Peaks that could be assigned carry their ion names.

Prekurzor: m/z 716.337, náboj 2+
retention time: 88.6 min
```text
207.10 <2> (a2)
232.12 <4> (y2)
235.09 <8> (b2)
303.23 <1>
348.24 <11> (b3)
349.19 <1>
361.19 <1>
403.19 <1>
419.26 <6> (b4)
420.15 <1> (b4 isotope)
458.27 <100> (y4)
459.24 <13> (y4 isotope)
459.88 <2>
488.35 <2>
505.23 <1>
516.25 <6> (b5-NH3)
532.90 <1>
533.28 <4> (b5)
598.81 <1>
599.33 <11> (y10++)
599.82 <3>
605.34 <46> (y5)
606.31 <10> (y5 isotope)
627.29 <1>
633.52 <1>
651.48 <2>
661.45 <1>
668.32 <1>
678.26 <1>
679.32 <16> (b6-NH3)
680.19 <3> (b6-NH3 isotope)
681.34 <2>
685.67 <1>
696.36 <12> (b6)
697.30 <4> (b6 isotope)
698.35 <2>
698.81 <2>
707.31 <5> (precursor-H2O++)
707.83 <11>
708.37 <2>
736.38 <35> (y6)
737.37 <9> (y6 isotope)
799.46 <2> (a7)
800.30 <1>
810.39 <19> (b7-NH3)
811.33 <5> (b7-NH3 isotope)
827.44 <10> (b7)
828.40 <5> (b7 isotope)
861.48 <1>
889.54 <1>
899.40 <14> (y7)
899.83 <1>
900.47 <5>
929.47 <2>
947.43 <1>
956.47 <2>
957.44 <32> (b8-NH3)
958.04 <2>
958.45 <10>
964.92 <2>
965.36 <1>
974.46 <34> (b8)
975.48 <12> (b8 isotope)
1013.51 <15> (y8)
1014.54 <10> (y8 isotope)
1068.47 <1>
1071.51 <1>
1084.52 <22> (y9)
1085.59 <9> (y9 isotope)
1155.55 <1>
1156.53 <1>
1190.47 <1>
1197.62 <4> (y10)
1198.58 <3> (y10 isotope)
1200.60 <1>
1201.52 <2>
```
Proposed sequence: AYIANYMFPEGR
Estimated confidence: secure
Modifications: none
Chemical formula: C66H94N16O18S
Source protein: Malonyl-CoA:ACP transacylase (MAT) domain-containing protein (AB1Y20_014142, A0AB34IFB6)
Position in protein: 323-334
Residues the ladder does not order: A1-Y2, P9-E10, G11-R12

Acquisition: Sample from Prymnesium parvum. Sample details: strain: 12B1; material: lyophilized cell pellet; extract: tryptic peptides (urea/SDS lysate). The protease used was trypsin. Spectra were acquired by CID fragmentation; the instrument was Orbitrap Fusion. Fragment masses are of low resolution, good to about 0.5 m/z.